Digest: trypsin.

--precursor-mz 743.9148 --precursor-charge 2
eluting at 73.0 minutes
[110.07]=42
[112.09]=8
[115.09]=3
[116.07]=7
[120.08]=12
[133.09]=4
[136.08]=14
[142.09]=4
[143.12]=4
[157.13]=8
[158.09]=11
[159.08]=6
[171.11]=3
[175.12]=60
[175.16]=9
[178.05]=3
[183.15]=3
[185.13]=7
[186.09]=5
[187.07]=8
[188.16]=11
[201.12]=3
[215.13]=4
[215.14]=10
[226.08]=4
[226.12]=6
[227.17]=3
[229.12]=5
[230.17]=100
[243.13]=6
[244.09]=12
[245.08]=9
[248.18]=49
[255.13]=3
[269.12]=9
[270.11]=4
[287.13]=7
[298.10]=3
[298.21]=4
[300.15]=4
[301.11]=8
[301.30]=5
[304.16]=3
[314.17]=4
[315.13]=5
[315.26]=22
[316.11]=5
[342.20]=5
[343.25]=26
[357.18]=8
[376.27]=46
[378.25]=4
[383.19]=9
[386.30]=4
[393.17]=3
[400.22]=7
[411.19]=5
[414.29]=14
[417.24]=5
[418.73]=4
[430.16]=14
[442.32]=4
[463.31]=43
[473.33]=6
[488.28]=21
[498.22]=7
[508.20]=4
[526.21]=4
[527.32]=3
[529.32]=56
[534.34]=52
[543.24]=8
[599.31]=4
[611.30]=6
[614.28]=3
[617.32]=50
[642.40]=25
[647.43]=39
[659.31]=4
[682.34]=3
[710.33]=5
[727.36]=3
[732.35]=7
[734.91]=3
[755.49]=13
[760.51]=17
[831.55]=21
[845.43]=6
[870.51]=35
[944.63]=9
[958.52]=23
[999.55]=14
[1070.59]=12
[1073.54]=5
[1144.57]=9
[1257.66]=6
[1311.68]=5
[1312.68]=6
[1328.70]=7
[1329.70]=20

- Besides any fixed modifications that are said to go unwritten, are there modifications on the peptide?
  Modified: yes (a TMT 6/10/11-plex tag on the N-terminus).

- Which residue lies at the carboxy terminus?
  That is arginine (R).

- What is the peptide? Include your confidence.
  (+229.16)-LADLLDEALER
Match probability: 90%
Competing matches: -

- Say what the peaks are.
  imm R-NH3 112.09; y1-NH3 158.09; y1 175.12; tag ion 230.17; y2-NH3 287.13; internal-DEA-H2O 298.10; internal-ADL 300.15; y2 304.16; internal-EAL 314.17; a1 315.26; internal-DEA 316.11; internal-DLL 342.20; b1 343.25; a2 386.30; y3-NH3 400.22; b2 414.29; y3 417.24; y4 488.28; b3 529.32; y5-H2O 599.31; y5 617.32; b4 642.40; y6 732.35; precursor-H2O^2 734.91; b5 755.49; y7 845.43; b6 870.51; y8 958.52; b7 999.55; b8 1070.59; y9 1073.54; y10 1144.57

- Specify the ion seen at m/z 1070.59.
  m/z 1070.59: b8, the first 8 residues (LADLLDEA), charge 1+.